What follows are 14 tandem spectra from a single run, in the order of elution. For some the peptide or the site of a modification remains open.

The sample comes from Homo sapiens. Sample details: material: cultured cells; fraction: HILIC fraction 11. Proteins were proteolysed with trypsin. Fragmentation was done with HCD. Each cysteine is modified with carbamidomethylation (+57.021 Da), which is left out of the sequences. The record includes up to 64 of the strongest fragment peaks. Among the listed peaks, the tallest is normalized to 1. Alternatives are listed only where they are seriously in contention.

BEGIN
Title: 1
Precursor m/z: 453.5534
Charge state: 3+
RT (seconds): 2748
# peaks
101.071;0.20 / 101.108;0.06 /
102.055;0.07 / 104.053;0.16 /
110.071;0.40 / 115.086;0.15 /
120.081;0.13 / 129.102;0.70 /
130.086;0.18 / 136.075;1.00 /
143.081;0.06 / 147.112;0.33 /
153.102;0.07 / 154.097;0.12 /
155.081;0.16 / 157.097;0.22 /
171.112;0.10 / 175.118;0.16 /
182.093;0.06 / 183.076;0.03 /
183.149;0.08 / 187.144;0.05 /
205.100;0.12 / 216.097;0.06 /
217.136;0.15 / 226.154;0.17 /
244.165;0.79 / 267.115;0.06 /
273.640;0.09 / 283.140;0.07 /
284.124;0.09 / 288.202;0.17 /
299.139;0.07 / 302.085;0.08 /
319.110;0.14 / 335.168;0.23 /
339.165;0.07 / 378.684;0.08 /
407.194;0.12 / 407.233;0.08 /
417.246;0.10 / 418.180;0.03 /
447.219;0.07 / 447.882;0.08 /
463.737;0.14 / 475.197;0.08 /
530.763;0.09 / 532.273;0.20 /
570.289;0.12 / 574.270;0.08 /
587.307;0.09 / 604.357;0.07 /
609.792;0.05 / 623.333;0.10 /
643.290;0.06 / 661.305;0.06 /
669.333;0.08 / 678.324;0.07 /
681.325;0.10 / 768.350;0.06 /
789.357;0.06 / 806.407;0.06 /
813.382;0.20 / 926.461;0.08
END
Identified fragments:
175.118: y1+
288.202: y2+
417.246: y3+
532.273: y4+
669.333: y5+
335.168: y5++
378.684: y6++
813.382: y7+
407.194: y7++
926.461: y8+
463.737: y8++
182.093: b2-H2O+
183.076: b2-NH3+
283.140: b3-H2O+
284.124: b3-NH3+
101.071: a1+
447.219: precursor-H2O+++
102.055: imm. E
104.053: imm. M
110.071: imm. H
Peptide: QATMLGSHDELR picked at isotope +1
Reliability: 90%

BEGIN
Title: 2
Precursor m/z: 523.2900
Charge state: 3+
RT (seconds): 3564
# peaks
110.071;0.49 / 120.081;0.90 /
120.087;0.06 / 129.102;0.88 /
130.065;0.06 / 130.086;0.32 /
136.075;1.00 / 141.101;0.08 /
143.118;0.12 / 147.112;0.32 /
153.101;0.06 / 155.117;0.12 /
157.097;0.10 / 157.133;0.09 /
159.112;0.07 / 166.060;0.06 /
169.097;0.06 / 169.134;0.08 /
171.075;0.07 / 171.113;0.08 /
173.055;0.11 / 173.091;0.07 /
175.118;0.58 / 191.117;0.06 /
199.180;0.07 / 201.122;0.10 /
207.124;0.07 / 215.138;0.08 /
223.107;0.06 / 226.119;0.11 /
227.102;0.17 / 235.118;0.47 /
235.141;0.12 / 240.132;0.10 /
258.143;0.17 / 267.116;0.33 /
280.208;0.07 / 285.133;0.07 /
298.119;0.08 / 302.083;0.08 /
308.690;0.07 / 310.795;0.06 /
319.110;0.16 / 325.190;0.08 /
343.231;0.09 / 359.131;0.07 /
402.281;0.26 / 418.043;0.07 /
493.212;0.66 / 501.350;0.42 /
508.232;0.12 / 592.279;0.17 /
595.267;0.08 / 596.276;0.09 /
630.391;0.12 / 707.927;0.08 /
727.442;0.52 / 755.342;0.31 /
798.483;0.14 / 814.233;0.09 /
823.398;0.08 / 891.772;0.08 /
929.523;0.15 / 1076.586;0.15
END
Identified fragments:
175.118: y1+
402.281: y3+
501.350: y4+
630.391: y5+
727.442: y6+
798.483: y7+
929.523: y8+
1076.586: y9+
157.097: b2+
258.143: b3+
240.132: b3-H2O+
823.398: b8-H2O+
129.102: a2+
141.101: int AP-CO
169.097: int AP
207.124: int PH-CO
227.102: int PE
235.118: int PH
285.133: int HF
110.071: imm. H
120.081: imm. F
Peptide: VGTPHFMAPEVVKR
Reliability: 90%

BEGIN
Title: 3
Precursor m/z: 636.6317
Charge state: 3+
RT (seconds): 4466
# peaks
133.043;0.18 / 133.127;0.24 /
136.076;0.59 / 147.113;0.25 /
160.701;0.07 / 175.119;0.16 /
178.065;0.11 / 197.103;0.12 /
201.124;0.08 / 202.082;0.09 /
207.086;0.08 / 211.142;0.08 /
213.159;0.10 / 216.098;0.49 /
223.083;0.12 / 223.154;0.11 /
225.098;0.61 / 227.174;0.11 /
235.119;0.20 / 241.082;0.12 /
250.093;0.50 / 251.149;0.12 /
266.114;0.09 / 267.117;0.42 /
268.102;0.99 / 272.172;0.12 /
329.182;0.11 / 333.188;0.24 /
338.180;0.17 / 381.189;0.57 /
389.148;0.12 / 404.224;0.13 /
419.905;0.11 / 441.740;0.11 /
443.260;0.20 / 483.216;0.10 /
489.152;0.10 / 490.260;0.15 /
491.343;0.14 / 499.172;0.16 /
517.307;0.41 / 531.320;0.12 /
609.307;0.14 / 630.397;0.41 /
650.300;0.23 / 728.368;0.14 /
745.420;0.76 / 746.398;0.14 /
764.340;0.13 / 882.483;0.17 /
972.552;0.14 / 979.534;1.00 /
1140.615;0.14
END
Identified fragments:
175.119: y1+
333.188: y3+
404.224: y4+
517.307: y5+
630.397: y6+
745.420: y7+
882.483: y8+
441.740: y8++
979.534: y9+
490.260: y9++
650.300: y11++
268.102: b2+
381.189: b3+
609.307: b5+
250.093: b2-H2O+
223.154: int HL-CO
227.174: int LL
235.119: int PH
251.149: int HL
389.148: int LDC
133.043: imm. C(cam)
Peptide: [Carbamyl]-SHLLDCCPHDILAGTR
Reliability: 99%

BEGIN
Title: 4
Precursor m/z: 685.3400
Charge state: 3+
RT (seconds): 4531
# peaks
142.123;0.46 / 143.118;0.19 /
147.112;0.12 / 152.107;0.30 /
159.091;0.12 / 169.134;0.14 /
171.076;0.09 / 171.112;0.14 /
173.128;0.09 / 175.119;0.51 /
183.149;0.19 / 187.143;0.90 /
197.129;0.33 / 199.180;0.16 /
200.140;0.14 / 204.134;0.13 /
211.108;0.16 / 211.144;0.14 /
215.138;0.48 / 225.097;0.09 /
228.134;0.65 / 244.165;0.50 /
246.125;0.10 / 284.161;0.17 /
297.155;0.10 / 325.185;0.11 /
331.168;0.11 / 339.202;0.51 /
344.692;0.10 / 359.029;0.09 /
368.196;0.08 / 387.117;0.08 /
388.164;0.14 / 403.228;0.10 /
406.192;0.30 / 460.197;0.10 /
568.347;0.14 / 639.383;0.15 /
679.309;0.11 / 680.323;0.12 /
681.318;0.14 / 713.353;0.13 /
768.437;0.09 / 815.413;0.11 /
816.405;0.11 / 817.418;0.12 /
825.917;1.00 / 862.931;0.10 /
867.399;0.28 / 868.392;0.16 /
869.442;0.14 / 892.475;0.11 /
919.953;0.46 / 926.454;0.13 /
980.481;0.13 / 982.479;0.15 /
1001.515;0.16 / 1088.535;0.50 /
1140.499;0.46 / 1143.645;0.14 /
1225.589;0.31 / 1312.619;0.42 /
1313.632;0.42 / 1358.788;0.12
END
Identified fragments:
175.119: y1+
403.228: y3+
815.413: y6+
1001.515: y8+
1088.535: y9+
1225.589: y10+
1312.619: y11+
919.953: y16++
215.138: b2+
825.917: b15++
197.129: b2-H2O+
284.161: b3-H2O+
187.143: a2+
339.202: int PLQ
159.091: imm. W
1313.632: y11+ iso1
Peptide: LTSTPLQSHSSVEPWLDR picked at isotope +1
Reliability: 90%

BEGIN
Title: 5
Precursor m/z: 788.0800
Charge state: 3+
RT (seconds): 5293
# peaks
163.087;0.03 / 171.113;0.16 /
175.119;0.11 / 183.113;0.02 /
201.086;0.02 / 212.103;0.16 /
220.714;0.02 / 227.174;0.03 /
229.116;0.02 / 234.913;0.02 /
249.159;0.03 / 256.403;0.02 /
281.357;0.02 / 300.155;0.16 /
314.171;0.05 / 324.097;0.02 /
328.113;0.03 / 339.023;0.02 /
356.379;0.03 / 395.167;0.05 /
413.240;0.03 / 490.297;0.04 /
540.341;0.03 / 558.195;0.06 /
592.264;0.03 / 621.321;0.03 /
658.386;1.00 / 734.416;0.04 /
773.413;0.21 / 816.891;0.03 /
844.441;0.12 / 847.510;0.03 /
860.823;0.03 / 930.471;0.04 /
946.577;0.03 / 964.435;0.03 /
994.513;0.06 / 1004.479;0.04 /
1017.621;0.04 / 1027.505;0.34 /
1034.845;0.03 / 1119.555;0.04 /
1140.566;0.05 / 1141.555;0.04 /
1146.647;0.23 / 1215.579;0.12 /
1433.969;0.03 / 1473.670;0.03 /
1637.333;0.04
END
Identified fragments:
175.119: y1+
490.297: y4+
658.386: y6+
773.413: y7+
844.441: y8+
1004.479: y9+
1215.579: y11+
171.113: b2+
300.155: b3+
413.240: b4+
946.577: b9+
1146.647: b11+
201.086: int AE
212.103: int PN
227.174: int LL
314.171: int AEL
395.167: int HGAE
558.195: int PNCAD
Peptide: VAELLLLHGAEPNCADPATLTR picked at isotope +1
Reliability: 90%

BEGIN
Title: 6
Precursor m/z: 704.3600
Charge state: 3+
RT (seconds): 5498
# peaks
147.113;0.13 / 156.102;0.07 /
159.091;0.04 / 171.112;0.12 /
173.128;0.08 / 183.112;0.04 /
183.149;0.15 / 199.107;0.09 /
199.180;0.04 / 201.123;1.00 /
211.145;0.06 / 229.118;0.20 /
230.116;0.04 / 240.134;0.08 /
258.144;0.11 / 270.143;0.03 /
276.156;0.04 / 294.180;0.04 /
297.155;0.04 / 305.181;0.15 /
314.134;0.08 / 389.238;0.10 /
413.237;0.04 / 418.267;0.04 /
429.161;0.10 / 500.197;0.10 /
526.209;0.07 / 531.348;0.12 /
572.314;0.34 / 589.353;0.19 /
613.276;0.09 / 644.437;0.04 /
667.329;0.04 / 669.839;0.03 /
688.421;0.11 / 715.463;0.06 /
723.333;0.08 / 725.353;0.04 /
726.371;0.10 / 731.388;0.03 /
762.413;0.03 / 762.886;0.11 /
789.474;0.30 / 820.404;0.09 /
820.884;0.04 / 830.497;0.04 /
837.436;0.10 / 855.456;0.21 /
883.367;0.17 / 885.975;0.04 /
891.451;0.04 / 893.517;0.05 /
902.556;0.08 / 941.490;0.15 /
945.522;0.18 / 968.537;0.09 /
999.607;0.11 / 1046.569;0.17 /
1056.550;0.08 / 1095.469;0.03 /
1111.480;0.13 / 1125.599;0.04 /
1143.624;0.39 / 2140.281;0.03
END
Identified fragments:
147.113: y1+
276.156: y2+
389.238: y3+
589.353: y5+
688.421: y6+
789.474: y7+
902.556: y8+
999.607: y9+
941.490: y16++
229.118: b2+
723.333: b6+
1111.480: b9+
258.144: y2-H2O+
201.123: a2+
526.209: int HLCD
Peptide: DITQQHLCDPLTVSLIEK picked at isotope +1
Reliability: 85%

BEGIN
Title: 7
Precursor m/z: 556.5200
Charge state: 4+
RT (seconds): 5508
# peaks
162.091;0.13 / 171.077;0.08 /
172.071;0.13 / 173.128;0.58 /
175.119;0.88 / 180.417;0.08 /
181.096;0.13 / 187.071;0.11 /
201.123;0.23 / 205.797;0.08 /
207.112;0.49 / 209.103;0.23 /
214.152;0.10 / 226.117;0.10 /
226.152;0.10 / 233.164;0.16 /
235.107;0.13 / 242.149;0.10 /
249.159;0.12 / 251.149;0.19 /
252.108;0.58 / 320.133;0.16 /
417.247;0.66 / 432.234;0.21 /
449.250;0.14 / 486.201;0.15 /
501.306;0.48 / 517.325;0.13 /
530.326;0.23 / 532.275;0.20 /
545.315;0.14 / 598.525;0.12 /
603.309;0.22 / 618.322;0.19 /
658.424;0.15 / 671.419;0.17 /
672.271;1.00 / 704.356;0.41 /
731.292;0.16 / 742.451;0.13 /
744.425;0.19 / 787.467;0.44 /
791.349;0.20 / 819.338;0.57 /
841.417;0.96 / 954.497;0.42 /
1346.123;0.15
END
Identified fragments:
175.119: y1+
417.247: y3+
532.275: y4+
603.309: y5+
704.356: y6+
841.417: y7+
954.497: y8+
252.108: b2+
486.201: b4+
672.271: b6+
819.338: b7+
791.349: a7+
187.071: int AD
207.112: int SF-CO
209.103: int AH
235.107: int SF
251.149: int HL
Peptide: HNSFADFLQ[Deamidated]AHLHTADLER
Reliability: 95%
Runners-up: HNSFADFLQAHLHTADLER picked at isotope +1 (prob. 5%)
Either deamidation, or the instrument picked a heavier isotope.

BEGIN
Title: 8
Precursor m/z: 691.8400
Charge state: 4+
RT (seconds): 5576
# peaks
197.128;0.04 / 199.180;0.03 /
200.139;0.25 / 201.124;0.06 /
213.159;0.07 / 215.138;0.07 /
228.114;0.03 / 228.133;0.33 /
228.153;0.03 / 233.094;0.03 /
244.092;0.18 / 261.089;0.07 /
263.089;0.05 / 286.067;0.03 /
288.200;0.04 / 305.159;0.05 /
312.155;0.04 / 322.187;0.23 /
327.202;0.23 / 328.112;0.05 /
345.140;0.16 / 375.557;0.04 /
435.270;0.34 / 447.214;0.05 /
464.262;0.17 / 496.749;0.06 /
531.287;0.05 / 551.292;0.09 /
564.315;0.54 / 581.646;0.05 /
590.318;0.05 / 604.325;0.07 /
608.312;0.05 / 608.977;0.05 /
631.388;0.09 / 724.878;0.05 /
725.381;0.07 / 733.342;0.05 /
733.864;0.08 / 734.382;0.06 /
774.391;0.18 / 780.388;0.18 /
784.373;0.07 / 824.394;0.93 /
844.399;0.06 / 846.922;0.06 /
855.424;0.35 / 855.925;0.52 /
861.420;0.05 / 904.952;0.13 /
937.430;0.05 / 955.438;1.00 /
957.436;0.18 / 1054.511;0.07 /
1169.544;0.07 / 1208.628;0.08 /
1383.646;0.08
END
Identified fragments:
322.187: y2+
435.270: y3+
564.315: y4+
824.394: y6+
955.438: y7+
1054.511: y8+
1169.544: y9+
228.133: b2+
327.202: b3+
464.262: b4+
551.292: b5+
608.312: b6+
780.388: b8+
604.325: b12++
855.424: b17++
904.952: b18++
305.159: y2-NH3+
937.430: y7-H2O+
724.878: b15-H2O++
846.922: b17-NH3++
200.139: a2+
201.124: int IS
213.159: int LV
233.094: int ME-CO
244.092: int QD
261.089: int ME
263.089: int MM
345.140: int TQD
725.381: b15-H2O++ iso1
855.925: b17++ iso1
Peptide: NLVHSGATKGEISATQDVMMEEIFR picked at isotope +1
Reliability: 90%

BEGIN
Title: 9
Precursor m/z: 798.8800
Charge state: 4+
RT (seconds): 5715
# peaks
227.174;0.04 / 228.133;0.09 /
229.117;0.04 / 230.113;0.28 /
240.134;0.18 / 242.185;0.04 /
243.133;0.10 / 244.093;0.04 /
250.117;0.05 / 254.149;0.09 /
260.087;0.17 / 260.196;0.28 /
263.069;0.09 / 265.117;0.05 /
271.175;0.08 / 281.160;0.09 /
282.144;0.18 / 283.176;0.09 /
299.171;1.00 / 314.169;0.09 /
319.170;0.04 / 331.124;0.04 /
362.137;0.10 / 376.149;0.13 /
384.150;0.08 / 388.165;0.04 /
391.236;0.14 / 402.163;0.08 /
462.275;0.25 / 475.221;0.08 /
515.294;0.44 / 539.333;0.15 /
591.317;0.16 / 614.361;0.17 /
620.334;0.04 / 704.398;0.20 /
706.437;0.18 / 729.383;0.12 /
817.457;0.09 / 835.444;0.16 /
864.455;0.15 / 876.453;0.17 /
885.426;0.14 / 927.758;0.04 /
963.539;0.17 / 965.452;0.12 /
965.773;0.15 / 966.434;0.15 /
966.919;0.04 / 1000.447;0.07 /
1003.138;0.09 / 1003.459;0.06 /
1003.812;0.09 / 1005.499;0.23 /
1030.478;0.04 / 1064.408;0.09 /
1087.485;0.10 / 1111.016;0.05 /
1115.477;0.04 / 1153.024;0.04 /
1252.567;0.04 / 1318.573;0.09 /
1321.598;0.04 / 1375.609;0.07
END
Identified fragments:
260.196: y2+
391.236: y3+
462.275: y4+
591.317: y5+
704.398: y6+
835.444: y7+
963.539: y8+
927.758: y22+++
965.452: y23+++
1003.138: y24+++
299.171: b3+
1115.477: b18++
242.185: y2-H2O+
281.160: b3-H2O+
282.144: b3-NH3+
271.175: a3+
314.169: int LEA
388.165: int INC
Peptide: NAIINCLDEDRQREEEEDKMLEAMIK
Reliability: 90%

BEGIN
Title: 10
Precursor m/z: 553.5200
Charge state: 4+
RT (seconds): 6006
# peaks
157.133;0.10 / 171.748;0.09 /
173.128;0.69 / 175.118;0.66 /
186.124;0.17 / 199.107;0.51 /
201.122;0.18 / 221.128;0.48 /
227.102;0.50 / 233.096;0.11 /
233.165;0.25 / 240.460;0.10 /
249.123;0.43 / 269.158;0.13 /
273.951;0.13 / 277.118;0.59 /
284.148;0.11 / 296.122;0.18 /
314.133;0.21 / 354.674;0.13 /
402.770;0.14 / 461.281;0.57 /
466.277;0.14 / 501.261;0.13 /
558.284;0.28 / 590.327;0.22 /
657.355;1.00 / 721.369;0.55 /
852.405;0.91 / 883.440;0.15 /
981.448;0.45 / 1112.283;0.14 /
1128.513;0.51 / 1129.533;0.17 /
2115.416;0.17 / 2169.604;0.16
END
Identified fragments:
175.118: y1+
461.281: y4+
590.327: y5+
721.369: y6+
852.405: y7+
981.448: y8+
1128.513: y9+
657.355: b7+
883.440: b9+
173.128: int SL-CO
186.124: int GK
199.107: int PE-CO
201.122: int SL
227.102: int PE
249.123: int FE-CO
277.118: int FE
296.122: int PES-H2O
314.133: int PES
Peptide: VGKGSLDPESIFEMMETGKR
Reliability: 90%

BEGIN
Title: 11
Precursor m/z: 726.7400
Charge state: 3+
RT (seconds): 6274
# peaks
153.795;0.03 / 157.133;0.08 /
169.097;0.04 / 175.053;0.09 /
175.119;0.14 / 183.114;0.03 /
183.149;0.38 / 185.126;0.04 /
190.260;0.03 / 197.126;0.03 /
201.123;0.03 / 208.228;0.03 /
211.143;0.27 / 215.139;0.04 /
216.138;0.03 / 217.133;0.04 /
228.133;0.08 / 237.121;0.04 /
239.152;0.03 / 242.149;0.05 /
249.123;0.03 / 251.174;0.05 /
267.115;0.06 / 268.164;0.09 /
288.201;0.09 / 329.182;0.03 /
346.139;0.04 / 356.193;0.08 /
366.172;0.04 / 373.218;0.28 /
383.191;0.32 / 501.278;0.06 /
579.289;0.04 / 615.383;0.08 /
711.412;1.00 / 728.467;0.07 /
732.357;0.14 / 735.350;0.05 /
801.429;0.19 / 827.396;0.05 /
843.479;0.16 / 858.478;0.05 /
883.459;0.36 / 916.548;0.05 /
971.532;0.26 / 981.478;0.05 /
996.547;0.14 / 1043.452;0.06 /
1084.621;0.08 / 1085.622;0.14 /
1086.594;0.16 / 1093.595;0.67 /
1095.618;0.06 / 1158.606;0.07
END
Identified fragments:
175.119: y1+
373.218: y3+
501.278: y4+
711.412: y6+
883.459: y8+
996.547: y9+
1093.595: y10+
801.429: b7+
971.532: b9+
1084.621: b10+
356.193: y3-NH3+
183.149: int IP-CO
211.143: int IP
228.133: int NL
242.149: int LQ
268.164: int GIP
329.182: int TNL
383.191: int PLGD
1085.622: b10+ iso1
Peptide: KTNLMVNLGIPLGDPLQPTR picked at isotope +1
Reliability: 90%

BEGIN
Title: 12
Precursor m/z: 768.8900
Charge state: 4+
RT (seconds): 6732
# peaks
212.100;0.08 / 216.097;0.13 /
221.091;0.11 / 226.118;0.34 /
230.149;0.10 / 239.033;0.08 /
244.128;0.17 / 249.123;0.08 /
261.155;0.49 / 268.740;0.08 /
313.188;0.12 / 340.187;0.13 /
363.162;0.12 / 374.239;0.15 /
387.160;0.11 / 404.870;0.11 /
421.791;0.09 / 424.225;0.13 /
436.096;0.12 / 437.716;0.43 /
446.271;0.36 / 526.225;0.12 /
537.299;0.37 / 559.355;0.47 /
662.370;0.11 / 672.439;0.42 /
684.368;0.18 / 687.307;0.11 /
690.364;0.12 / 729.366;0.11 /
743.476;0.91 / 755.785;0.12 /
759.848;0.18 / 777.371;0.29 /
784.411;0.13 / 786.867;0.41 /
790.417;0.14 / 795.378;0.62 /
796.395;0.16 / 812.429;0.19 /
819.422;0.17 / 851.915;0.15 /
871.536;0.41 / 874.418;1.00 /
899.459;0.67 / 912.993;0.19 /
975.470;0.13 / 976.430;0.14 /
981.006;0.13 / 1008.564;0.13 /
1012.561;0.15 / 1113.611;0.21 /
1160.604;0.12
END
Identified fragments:
261.155: y2+
374.239: y3+
537.299: y4+
684.368: y5+
812.429: y6+
899.459: y7+
1012.561: y8+
759.848: b12++
795.378: b13++
851.915: b14++
244.128: y2-NH3+
976.430: b8-NH3+
786.867: b13-NH3++
340.187: int PIE
363.162: int SQF
424.225: int FYI
526.225: int SQFY
Peptide: QLEHNAYHPIEWAINAATLSQFYINK picked at isotope +1
Reliability: 90%

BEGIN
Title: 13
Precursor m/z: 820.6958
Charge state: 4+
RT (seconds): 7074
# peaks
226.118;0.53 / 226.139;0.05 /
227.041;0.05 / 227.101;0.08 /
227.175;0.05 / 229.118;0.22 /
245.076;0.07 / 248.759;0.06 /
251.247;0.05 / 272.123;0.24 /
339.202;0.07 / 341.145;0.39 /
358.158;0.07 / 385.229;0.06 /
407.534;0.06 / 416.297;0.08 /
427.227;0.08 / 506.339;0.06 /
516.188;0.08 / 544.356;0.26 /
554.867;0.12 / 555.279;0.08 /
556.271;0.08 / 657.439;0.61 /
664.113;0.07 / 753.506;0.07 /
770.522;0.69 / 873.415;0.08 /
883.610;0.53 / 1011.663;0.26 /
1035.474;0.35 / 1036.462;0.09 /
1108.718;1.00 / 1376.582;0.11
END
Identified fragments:
416.297: y3+
544.356: y4+
657.439: y5+
770.522: y6+
883.610: y7+
1011.663: y8+
506.339: y8++
1108.718: y9+
554.867: y9++
272.123: b2+
516.188: b4+
1035.474: b8+
1376.582: b11+
226.118: int PQ
227.101: int PE
227.175: int IL
229.118: int LD
245.076: int DE
339.202: int LPQ
341.145: int PEN
358.158: int LDE
Peptide: [Carbamyl]-DLDELSRYPEDKITPENLPQILLQLKR
Reliability: 90%

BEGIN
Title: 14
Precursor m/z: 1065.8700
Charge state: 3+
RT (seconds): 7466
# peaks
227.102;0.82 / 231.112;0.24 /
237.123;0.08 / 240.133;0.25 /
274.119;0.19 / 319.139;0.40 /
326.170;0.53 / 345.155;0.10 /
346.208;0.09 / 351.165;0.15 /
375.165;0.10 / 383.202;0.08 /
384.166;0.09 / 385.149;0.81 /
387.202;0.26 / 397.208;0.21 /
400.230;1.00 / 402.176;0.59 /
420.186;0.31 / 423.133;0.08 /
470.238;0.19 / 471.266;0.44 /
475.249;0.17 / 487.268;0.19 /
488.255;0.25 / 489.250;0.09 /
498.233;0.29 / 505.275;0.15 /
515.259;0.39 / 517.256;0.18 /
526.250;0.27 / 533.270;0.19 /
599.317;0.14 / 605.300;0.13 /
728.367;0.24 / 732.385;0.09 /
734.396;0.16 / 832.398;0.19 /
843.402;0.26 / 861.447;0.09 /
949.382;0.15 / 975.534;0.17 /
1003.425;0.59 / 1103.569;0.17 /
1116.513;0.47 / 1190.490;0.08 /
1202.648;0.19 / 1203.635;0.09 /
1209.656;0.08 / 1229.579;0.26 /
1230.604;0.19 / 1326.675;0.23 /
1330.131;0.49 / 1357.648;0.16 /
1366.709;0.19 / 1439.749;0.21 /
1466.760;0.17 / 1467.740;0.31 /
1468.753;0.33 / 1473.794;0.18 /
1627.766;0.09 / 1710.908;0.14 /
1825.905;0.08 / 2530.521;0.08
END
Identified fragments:
400.230: y3+
471.266: y4+
599.317: y5+
728.367: y6+
843.402: y7+
1003.425: y8+
1116.513: y9+
1229.579: y10+
1357.648: y11+
1627.766: y14+
1467.740: y26++
832.398: b7+
1326.675: b12+
1439.749: b13+
383.202: y3-NH3+
387.202: int LLC
515.259: int QLLC
Peptide: FLSAFHEPQVGLIQAAQQLLCDEQAPQR picked at isotope +1
Reliability: 55%
Runners-up: FLSAFHEPQVGLIQ[Deamidated]AAQQLLCDEQAPQR (prob. 30%)
Either deamidation, or the instrument picked a heavier isotope.